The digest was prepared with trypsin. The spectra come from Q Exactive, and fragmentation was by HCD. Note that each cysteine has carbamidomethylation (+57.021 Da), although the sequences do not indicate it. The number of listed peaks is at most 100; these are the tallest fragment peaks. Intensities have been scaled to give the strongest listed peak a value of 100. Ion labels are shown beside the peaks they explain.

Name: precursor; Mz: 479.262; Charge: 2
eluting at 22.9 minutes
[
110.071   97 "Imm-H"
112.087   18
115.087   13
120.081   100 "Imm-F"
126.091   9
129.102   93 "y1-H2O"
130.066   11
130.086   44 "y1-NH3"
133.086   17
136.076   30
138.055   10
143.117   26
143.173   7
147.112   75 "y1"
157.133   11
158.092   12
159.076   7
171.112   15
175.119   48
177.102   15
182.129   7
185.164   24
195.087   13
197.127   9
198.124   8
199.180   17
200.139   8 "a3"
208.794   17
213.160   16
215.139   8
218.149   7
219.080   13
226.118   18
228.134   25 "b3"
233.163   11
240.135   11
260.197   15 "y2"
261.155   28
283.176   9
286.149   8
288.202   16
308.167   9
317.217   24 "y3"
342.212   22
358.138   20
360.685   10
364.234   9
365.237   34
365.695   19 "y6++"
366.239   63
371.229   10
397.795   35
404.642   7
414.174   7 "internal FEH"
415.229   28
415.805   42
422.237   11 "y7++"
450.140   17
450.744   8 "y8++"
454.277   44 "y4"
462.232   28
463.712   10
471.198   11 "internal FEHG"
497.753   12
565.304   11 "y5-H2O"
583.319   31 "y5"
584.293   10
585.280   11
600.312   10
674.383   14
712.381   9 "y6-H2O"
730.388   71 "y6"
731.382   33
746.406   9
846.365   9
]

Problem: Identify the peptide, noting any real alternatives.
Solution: GGLFEHGLK
Confidence: very strong
Runners-up: none